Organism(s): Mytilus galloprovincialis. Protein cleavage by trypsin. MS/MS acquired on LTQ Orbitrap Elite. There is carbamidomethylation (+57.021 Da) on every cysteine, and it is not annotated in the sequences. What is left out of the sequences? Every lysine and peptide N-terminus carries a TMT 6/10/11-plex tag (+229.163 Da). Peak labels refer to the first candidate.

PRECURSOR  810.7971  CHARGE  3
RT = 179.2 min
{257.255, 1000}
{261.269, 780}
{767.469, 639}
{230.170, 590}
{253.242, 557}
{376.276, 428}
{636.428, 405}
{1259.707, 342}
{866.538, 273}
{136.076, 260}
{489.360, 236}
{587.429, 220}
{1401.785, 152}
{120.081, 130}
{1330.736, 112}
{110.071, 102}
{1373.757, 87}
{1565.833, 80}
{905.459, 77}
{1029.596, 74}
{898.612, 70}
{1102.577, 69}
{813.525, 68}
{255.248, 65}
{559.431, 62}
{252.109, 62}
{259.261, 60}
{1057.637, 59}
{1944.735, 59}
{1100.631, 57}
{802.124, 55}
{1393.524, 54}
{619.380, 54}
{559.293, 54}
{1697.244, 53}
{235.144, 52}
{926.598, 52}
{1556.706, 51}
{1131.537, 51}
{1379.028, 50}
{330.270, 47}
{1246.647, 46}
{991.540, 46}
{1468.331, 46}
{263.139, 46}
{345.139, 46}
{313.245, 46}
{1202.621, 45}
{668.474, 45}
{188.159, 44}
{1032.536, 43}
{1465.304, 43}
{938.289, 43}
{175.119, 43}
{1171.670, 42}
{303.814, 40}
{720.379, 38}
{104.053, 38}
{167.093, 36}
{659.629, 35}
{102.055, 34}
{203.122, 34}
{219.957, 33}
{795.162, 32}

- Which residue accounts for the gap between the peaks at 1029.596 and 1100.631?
  A gap of 71.035 fits alanine (A), residue mass 71.037.

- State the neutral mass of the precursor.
  It is 2429.369 Da, since (m/z − 1.00728) × 3 gives that value.

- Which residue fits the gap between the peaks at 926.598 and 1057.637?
  The gap is 131.039, which matches methionine (M), residue mass 131.040.

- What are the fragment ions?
  376.276 [y1] | 489.360 [y2] | 636.428 [y3] | 767.469 [y4] | 866.538 [y5] | 1029.596 [y6] | 1100.631 [y7] | 1171.670 [y8] | 587.429 [b1] | 813.525 [b3] | 926.598 [b4] | 1057.637 [b5] | 1259.707 [b7] | 1330.736 [b8] | 1401.785 [b9] | 559.431 [a1] | 898.612 [a4] | 235.144 [int(YV-CO)] | 263.139 [int(YV)] | 345.139 [int(SDAA)] | 102.055 [imm. E] | 104.053 [imm. M] | 120.081 [imm. F] | 136.076 [imm. Y] | 230.170 [intact tag]

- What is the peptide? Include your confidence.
  KPEIMSDAAYVMFIK - 99%

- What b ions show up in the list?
  b1, b3, b4, b5, b7, b8 and b9.